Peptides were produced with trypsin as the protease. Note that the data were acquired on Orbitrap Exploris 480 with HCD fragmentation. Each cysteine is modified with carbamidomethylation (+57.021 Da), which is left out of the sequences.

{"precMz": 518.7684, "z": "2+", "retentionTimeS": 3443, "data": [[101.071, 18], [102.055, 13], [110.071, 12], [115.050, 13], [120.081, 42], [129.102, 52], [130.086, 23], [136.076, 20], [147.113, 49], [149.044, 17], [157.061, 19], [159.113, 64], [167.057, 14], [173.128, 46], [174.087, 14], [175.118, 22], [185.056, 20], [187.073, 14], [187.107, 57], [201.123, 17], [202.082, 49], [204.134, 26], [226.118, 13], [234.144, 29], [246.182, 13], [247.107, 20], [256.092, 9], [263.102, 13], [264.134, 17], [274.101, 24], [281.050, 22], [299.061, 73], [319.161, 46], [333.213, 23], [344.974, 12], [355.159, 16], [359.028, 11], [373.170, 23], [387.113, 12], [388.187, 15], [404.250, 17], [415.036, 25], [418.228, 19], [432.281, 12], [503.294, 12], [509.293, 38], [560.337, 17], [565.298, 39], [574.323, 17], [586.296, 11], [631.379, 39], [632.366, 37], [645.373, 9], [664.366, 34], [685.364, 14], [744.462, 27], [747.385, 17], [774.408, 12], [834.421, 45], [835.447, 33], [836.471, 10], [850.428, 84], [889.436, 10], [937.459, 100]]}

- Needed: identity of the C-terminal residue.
  Lysine (K)

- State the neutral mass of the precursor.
  1035.522 Da; that is (m/z − 1.00728) times 2.

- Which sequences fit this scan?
  VSGEVFVN(+0.98)GK
How sure: 99%

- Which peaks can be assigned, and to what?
  147.113 -> y1, 204.134 -> y2, 319.161 -> y3, 418.228 -> y4, 565.298 -> y5, 664.366 -> y6, 850.428 -> y8, 937.459 -> y9, 187.107 -> b2, 373.170 -> b4, 129.102 -> y1-18, 130.086 -> y1-17, 226.118 -> b3-18, 355.159 -> b4-18, 159.113 -> a2, 256.092 -> internal SGE-18, 274.101 -> internal SGE, 102.055 -> imm(E), 120.081 -> imm(F)